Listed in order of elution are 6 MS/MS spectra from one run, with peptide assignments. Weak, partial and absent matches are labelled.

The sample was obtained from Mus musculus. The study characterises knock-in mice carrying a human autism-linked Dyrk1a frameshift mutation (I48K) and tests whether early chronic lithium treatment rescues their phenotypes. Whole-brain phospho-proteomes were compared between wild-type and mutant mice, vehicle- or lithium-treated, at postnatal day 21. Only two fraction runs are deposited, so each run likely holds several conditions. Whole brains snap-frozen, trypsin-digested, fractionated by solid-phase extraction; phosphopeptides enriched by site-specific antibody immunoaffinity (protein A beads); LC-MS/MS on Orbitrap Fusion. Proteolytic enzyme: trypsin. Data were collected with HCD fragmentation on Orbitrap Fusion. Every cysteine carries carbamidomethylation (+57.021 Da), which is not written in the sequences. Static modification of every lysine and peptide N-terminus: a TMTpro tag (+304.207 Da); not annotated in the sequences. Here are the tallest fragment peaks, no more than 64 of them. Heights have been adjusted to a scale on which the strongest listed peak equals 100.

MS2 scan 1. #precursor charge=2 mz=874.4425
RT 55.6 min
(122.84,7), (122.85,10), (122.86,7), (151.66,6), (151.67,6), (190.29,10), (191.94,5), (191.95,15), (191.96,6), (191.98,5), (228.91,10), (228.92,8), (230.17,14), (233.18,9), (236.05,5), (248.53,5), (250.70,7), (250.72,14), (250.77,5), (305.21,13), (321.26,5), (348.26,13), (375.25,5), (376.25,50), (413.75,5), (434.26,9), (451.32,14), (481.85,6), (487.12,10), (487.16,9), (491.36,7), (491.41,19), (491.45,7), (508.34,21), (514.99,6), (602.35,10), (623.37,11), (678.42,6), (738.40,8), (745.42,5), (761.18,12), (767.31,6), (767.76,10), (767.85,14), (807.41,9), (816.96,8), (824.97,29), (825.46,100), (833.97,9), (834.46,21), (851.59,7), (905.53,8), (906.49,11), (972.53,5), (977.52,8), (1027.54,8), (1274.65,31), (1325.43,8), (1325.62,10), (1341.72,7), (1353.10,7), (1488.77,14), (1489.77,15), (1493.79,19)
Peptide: APEAAVS[Phospho]DDGK
Est. probability: 0.99
Lower-ranked matches: none
Matched intensity: 40%
Cleavages seen: 6 of 10
Measured neutral mass: 1746.870 Da
Identified fragments:
451.32	y1+
508.34	y2+
623.37	y3+
738.40	y4+
376.25	b1+
602.35	b3+
807.41	y5-H3PO4+
906.49	y6-H3PO4+
977.52	y7-H3PO4+
1274.65	y10-H3PO4+
1027.54	b8-H3PO4+
348.26	a1+
825.46	precursor-H3PO4++
305.21	cleaved tag

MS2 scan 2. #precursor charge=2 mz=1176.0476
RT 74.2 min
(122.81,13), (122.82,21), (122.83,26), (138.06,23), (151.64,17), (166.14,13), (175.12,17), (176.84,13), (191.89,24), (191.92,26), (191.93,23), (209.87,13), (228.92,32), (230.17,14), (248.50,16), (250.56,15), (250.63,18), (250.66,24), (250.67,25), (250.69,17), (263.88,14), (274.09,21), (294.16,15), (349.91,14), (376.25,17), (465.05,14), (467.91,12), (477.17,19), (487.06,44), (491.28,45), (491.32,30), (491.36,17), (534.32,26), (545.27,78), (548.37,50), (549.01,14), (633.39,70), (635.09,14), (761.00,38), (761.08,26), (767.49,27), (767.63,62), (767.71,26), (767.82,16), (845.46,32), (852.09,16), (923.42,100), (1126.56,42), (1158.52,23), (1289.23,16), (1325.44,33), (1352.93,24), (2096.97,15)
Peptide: ASAVPDPSSVDPPS[Phospho]DPSADR
Est. probability: 0.60
Lower-ranked matches: ASAVPDPS[Phospho]SVDPPSDPSADR, probability 0.05
Measured neutral mass: 2350.081 Da
Identified fragments (first sequence):
175.12	y1+
545.27	y5+
376.25	b1+
534.32	b3+
633.39	b4+
845.46	b6+
923.42	y9-H3PO4+

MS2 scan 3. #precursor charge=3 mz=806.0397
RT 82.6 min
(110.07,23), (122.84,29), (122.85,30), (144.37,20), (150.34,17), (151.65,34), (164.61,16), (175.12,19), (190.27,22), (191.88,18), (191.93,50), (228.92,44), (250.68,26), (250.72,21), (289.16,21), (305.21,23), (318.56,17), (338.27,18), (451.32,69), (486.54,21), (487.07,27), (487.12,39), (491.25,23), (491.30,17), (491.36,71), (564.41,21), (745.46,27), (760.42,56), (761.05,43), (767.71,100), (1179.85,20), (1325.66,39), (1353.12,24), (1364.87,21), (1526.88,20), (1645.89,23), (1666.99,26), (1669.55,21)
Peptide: no confident match
Measured neutral mass: 2415.097 Da

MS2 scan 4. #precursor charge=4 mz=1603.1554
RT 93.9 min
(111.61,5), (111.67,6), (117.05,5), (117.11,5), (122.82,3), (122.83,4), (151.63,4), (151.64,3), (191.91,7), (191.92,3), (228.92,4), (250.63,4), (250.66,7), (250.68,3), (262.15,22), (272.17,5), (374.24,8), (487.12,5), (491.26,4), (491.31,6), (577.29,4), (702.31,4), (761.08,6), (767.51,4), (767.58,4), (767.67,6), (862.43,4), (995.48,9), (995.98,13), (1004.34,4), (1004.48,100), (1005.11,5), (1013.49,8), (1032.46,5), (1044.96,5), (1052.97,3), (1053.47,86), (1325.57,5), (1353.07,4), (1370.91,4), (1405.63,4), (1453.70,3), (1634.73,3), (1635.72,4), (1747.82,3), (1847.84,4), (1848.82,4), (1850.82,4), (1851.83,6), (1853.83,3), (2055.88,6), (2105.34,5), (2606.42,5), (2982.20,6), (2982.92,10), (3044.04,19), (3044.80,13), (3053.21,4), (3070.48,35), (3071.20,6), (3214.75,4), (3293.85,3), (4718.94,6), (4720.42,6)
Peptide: none found
Measured neutral mass: 6408.592 Da

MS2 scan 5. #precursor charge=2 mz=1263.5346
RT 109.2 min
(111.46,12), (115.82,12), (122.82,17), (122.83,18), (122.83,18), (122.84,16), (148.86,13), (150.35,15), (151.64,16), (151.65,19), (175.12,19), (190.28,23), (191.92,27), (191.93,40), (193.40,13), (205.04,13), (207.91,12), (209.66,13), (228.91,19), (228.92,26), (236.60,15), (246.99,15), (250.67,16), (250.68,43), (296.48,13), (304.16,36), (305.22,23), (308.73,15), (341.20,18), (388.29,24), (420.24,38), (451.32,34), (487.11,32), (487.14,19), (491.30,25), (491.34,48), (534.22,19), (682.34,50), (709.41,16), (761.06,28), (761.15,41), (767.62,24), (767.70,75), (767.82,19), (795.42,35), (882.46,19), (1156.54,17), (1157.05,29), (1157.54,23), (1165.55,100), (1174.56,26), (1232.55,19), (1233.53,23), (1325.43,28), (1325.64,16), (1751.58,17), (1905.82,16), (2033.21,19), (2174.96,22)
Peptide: DFDISEQNDS[Phospho]S[Phospho]DEEK
Est. probability: 0.55
Lower-ranked matches: none
Measured neutral mass: 2525.055 Da
Identified fragments:
451.32	y1+
709.41	y3+
420.24	b1+
682.34	b3+
795.42	b4+
882.46	b5+
305.22	cleaved tag

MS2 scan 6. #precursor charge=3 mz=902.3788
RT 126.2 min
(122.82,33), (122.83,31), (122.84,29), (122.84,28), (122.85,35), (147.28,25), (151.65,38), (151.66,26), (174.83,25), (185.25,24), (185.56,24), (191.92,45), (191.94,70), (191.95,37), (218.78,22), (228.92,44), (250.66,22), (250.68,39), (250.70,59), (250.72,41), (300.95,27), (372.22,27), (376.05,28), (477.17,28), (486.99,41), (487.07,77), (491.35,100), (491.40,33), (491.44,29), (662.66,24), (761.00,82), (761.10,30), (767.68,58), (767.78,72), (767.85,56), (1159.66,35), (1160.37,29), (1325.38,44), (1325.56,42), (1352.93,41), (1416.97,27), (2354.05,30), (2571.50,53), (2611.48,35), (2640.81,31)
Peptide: no peptide assigned
Measured neutral mass: 2704.115 Da